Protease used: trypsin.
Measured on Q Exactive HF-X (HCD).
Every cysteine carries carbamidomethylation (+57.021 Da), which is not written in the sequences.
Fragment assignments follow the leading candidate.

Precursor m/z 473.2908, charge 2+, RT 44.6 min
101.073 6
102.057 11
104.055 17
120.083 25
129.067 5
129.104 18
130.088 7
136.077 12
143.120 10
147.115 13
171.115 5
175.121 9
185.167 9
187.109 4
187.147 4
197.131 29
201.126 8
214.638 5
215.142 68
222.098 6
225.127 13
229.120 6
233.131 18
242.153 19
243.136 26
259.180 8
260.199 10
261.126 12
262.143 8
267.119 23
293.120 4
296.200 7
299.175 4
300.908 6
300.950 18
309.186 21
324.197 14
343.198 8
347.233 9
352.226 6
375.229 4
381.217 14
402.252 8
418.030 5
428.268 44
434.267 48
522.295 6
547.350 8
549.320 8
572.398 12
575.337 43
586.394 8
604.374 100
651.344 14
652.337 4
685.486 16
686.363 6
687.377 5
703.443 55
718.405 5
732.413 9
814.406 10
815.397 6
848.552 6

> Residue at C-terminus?
K, that is, lysine.

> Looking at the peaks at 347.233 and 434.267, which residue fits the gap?
They sit 87.034 apart, and that matches serine (S) (residue mass 87.032).

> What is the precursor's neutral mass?
The neutral mass is 944.567 Da, from (m/z − 1.00728) × 2.

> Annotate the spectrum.
y1 147.115; y2 260.199; y3 347.233; y4 434.267; y5 547.350; y6 604.374; y7 703.443; y7++ 352.226; b2 243.136; y1-H2O 129.104; y1-NH3 130.088; b2-H2O 225.127; b3-H2O 324.197; b4-H2O 381.217; a1 102.057; a2 215.142; GI-CO internal 143.120; GI internal 171.115; IS internal 201.126

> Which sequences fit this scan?
ELVGISSLK
Estimated confidence: 0.99
Also possible: none